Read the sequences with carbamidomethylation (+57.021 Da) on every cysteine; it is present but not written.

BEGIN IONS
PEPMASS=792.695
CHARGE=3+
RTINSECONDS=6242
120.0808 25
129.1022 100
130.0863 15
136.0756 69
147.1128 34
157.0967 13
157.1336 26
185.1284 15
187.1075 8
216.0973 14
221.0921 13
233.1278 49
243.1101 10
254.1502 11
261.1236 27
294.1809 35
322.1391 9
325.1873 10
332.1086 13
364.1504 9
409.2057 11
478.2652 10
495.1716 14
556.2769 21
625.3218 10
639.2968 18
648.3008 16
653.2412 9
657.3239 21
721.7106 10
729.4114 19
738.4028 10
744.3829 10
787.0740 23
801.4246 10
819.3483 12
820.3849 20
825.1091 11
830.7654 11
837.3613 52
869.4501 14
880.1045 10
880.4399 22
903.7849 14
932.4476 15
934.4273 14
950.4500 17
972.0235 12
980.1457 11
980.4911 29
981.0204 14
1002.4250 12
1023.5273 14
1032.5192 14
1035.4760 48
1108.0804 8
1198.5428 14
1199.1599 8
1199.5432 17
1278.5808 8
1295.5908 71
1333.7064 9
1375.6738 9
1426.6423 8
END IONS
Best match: LASAYSEDIMPYTNYTFDFK
P(correct): 99%
Modifications: none
Monoisotopic mass: 2375.0668 Da
Backbone bonds with an ion: 13 of 19
Neutral mass: 2375.063 Da
Order taken from the database: L1-A2, S3-D8
Fragment assignments: 129.10 y1-H2O | 1295.59 y10 | 136.08 immonium Y | 837.36 b8 | 233.13 int(PY-CO) | 1035.48 y8 | 294.18 y2 | 147.11 y1 | 261.12 int(PY) | 157.13 a2 | 120.08 immonium F | 556.28 y4 | 657.32 y5 | 820.38 y6 | 639.30 y10-H2O^2 | 1199.54 y9+i | 950.45 b9 | 648.30 y10^2 | 130.09 y1-NH3 | 185.13 b2 | 216.10 int(TN) | 495.17 int(YSED) | 1198.54 y9 | 934.43 y7 | 332.11 int(SED) | 819.35 b8-H2O | 254.15 b3-H2O | 409.21 y3 | 325.19 b4-H2O | 364.15 int(TFD) | 322.14 int(SAY) | 1426.64 y11

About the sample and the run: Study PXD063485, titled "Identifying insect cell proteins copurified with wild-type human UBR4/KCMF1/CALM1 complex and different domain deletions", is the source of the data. This one is from Trichoplusia ni. Recorded for this sample: strain: High Five cells; material: purified recombinant human UBR4/KCMF1/CALM1 complex with copurified insect proteins; extract: HisTrap affinity and size-exclusion purification. Protein cleavage by trypsin. Tandem mass spectra were obtained on Orbitrap Exploris 480 by means of HCD fragmentation.